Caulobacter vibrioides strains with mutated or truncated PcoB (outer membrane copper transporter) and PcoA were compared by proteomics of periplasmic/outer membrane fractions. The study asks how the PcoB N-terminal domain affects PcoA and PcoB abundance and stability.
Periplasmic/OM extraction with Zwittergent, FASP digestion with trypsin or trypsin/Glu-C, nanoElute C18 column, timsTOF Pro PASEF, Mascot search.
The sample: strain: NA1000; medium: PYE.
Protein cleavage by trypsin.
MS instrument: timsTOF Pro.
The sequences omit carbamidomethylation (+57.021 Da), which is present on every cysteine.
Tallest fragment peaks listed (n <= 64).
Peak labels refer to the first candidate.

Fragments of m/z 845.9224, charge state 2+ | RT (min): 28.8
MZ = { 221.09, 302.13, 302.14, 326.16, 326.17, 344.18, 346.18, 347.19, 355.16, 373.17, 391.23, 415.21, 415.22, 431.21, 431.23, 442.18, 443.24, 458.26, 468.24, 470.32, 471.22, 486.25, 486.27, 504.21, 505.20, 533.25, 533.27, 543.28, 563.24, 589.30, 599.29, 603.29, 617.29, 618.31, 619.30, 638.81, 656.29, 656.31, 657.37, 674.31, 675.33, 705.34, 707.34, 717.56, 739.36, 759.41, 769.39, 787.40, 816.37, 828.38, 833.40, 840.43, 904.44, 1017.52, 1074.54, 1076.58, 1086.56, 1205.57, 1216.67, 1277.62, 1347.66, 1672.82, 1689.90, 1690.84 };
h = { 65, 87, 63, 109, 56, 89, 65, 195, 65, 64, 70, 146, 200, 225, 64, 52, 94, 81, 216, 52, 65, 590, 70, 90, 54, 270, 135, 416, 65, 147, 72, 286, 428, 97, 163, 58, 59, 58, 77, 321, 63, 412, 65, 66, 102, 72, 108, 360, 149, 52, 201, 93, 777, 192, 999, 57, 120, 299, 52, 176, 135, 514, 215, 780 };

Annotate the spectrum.
- y3 +EAK, 347.19
- y5 +GE, 533.25
- y7 +TA, 705.34
- y8 +Q, 833.40
- y9 +A, 904.44
- y10 +I, 1017.52
- y11 +G, 1074.54
- y12 +M, 1205.57
- y12^2, 603.29
- y13^2 +A, 638.81
- y14 +A, 1347.66
- b3 +LTQ[Deamidated], 344.18
- b4 +A, 415.22
- b5 +A, 486.25
- b6 +M, 617.29
- b7 +G, 674.31
- b8 +I, 787.40
- y8-NH3, 816.37
- b3-H2O, 326.17
- b5-H2O, 468.24
- b6-H2O, 599.29
- b7-H2O, 656.31
- b8-H2O, 769.39
- b9-H2O, 840.43
- a5, 458.26
- a6, 589.30
- a8, 759.41
- internal TQ[Deamidated]A, 302.13
- internal TQ[Deamidated]AA, 373.17

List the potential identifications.
LTQ[Deamidated]AAMGIAQTAGEEAK
Match probability: 95%